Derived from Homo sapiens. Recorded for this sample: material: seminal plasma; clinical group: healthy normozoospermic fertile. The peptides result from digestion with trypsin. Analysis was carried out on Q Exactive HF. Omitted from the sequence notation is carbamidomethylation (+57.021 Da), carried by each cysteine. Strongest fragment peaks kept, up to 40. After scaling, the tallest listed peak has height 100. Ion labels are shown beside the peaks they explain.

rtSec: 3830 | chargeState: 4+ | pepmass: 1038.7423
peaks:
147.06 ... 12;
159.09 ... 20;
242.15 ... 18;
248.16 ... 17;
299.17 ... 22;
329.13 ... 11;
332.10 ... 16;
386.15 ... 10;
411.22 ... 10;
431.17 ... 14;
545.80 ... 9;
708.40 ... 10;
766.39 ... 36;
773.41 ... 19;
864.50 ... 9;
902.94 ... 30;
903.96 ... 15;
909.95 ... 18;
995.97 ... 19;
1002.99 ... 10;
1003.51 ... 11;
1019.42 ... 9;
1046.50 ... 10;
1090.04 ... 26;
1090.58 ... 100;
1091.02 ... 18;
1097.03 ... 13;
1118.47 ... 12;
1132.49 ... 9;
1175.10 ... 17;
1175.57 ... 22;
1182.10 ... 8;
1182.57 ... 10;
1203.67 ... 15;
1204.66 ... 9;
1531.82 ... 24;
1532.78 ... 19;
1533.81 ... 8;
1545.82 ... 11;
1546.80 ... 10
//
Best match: unidentified
Precursor neutral mass: 4150.940 Da